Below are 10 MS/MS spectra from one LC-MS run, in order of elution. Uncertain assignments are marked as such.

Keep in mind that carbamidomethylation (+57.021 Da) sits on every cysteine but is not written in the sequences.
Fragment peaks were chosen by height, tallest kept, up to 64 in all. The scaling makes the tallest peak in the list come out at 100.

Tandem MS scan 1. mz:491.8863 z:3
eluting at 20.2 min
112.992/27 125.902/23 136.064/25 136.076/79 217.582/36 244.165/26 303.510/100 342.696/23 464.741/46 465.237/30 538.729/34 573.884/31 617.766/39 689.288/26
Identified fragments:
y2: 244.165
y9²⁺: 464.741
Suggested sequence: DDNSNPGGKTDEPK, 60%; else other, 40%

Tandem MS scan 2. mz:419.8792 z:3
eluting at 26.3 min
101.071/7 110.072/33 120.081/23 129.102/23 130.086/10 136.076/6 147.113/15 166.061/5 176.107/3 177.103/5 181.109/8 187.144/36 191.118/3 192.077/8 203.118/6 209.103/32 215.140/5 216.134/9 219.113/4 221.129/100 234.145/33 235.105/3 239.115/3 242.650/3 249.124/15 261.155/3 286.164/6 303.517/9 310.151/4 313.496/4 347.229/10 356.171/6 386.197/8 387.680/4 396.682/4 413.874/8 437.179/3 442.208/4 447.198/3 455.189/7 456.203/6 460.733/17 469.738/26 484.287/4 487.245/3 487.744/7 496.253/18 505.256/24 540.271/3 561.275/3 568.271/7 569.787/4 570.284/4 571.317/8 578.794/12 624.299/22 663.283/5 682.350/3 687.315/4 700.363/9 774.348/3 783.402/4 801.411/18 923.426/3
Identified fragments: none made
Suggested sequence: unidentified

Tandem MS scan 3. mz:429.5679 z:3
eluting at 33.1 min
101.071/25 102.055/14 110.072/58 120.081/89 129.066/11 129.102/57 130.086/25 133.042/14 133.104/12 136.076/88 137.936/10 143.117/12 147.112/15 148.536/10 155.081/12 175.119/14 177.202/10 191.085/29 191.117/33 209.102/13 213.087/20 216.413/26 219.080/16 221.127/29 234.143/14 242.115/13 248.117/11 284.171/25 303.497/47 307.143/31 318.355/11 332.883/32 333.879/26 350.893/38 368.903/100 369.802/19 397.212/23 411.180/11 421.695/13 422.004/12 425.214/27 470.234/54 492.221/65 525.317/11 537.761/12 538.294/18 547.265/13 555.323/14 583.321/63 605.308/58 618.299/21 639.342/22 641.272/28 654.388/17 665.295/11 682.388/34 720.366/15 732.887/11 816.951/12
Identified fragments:
y1: 147.112
y2: 307.143
y4: 492.221
y5: 605.308
b4: 470.234
b5: 583.321
b6: 682.388
y1-H2O: 129.102
y1-NH3: 130.086
a5: 555.323
a6: 654.388
immonium Q: 101.071
immonium E: 102.055
immonium C(cam): 133.042
Suggested sequence: RPSEIVIGQCK, 95%
Modifications: only the fixed ones
Calculated mass: 1285.6813 Da
Error: +0.5 ppm
Intensity explained: 31%
Cleavages seen: 6 of 10
Source protein: Histidine-rich glycoprotein (HRG, P04196)

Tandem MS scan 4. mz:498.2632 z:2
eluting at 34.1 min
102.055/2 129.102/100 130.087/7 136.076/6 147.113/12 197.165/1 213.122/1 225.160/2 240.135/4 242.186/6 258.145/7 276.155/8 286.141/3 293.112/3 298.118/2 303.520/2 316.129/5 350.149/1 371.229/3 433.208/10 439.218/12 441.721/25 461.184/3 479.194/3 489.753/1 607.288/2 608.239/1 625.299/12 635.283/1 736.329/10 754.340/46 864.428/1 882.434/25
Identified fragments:
y1: 147.113
y2: 276.155
y3: 439.218
y4: 625.299
y5: 754.340
y6: 882.434
y6²⁺: 441.721
b2: 242.186
b3: 371.229
y1-H2O: 129.102
y1-NH3: 130.087
y2-H2O: 258.145
y4-H2O: 607.288
y5-H2O: 736.329
y6-H2O: 864.428
y6-NH3²⁺: 433.208
b2-NH3: 225.160
prec-NH3²⁺: 489.753
internal-YE: 293.112
internal-EW-H2O: 298.118
internal-EW: 316.129
internal-WY: 350.149
internal-EWY-H2O: 461.184
internal-EWY: 479.194
internal-EWYE: 608.239
immonium E: 102.055
immonium Y: 136.076
Suggested sequence: IKEWYEK, 98%
Modifications: none
Calculated mass: 994.5124 Da
Error: -0.5 ppm
Intensity explained: 96%
Cleavages seen: 6 of 6
Source protein: Keratin, type I cytoskeletal 10 (KRT10, P13645)

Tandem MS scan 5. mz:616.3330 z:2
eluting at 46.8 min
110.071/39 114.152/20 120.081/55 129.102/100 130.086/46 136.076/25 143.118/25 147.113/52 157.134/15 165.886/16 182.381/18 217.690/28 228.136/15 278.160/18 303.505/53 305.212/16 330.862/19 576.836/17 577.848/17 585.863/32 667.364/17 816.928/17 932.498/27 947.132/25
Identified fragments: none made
Suggested sequence: no peptide assigned

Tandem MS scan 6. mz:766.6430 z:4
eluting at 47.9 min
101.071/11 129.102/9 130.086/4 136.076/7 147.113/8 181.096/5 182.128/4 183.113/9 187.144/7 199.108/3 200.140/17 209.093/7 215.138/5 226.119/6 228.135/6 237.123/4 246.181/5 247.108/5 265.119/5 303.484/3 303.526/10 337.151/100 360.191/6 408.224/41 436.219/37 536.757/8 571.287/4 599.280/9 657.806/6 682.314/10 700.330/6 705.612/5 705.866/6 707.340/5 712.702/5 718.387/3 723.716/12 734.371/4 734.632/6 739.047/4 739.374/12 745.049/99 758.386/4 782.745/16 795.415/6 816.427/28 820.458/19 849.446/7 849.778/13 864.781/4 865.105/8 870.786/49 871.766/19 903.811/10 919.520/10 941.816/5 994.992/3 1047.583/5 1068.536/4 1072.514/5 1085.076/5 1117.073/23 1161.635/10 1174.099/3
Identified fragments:
y1: 147.113
y2: 246.181
y7: 820.458
y8: 919.520
y9: 1047.583
y10: 1161.635
y18²⁺: 1068.536
y18³⁺: 712.702
y19²⁺: 1117.073
y19³⁺: 745.049
y20³⁺: 782.745
y21³⁺: 816.427
y22³⁺: 870.786
y23³⁺: 903.811
y1-H2O: 129.102
y1-NH3: 130.086
y19-CH4SO²⁺: 1085.076
b2-H2O: 209.093
b3-H2O: 337.151
b4-H2O: 436.219
b5-H2O: 599.280
b6-H2O: 700.330
a2: 199.108
internal-TL-CO: 187.144
internal-QV-CO: 200.140
internal-TL: 215.138
internal-PQ: 226.119
internal-QV: 228.135
internal-YT-CO: 237.123
internal-YT-H2O: 247.108
internal-YT: 265.119
immonium Q: 101.071
immonium Y: 136.076
Suggested sequence: EPQVYTLPPSREEM(+15.99)TKNQVSLTCLVK, 90%
Modifications: oxidation on M14
Calculated mass: 3062.5417 Da
Error: +0.4 ppm
Intensity explained: 69%
Cleavages seen: 12 of 25

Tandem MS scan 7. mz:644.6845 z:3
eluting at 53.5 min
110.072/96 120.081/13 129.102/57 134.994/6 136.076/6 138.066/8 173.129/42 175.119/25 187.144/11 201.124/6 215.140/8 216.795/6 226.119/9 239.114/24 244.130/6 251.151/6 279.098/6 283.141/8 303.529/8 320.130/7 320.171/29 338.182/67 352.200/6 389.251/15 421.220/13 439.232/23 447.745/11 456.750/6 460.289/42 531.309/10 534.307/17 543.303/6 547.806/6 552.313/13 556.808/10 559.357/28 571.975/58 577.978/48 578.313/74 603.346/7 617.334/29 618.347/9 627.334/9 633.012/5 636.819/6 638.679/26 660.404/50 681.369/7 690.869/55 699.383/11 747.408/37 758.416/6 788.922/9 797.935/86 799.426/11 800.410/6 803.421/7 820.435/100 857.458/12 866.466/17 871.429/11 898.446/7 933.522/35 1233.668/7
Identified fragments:
y1: 175.119
y3: 389.251
y4: 460.289
y5: 559.357
y6: 660.404
y7: 820.435
y8: 933.522
y9²⁺: 531.309
y11: 1233.668
y11²⁺: 617.334
y12²⁺: 690.869
y13²⁺: 747.408
y14²⁺: 797.935
y15²⁺: 866.466
y15³⁺: 577.978
b2: 201.124
b3: 338.182
b4: 439.232
b5: 552.313
b6: 699.383
b8: 871.429
b10²⁺: 556.808
b11²⁺: 636.819
y14-H2O²⁺: 788.922
y15-H2O²⁺: 857.458
b3-H2O: 320.171
b4-H2O: 421.220
b5-H2O: 534.307
b6-H2O: 681.369
b10-H2O²⁺: 547.806
a2: 173.129
prec-H2O³⁺: 638.679
internal-TL-CO: 187.144
internal-TL: 215.140
internal-HT: 239.114
internal-DK: 244.130
internal-LH: 251.151
internal-LHT: 352.200
immonium H: 110.072
immonium F: 120.081
y15³⁺ 13C: 578.313
Suggested sequence: SLHTLFGDKLCTVATLR, 99%
Modifications: only the fixed ones
Calculated mass: 1931.0299 Da
Error: +0.9 ppm
Intensity explained: 81%
Cleavages seen: 13 of 16
Source protein: Albumin (ALB, P02768)

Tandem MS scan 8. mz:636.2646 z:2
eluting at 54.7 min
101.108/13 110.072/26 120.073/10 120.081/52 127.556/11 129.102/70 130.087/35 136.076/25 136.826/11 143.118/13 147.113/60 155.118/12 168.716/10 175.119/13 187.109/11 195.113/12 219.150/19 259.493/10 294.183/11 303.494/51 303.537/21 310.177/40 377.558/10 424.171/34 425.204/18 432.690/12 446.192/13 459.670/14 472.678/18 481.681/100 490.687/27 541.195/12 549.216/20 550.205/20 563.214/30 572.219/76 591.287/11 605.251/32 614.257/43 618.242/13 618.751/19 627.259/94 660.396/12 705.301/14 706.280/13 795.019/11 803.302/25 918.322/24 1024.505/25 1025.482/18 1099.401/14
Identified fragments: none made
Suggested sequence: not identified

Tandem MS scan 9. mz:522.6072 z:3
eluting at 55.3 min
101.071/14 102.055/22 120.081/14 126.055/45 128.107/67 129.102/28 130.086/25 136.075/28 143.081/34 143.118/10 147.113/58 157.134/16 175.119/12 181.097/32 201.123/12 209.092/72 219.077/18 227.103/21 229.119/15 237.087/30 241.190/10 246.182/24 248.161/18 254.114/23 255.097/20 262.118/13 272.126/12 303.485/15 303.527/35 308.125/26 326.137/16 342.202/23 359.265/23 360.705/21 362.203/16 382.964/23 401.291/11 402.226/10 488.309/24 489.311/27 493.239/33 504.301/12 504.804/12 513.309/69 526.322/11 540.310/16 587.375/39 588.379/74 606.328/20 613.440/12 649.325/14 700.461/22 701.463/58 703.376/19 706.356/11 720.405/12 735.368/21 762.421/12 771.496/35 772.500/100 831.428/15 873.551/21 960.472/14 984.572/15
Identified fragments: none made
Suggested sequence: no confident match

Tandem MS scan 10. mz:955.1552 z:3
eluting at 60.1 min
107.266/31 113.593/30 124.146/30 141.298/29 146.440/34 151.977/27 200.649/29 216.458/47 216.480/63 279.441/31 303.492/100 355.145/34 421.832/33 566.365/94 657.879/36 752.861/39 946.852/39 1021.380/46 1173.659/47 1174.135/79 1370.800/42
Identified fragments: none made
Suggested sequence: not identified

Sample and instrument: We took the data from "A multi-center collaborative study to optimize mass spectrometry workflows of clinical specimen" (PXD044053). Species of origin: Homo sapiens. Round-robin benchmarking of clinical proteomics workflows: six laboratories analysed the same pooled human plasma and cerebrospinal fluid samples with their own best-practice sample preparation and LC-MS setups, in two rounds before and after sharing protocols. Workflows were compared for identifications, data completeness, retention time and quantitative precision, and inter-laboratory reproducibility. Digestion: trypsin. Fragmentation type: HCD.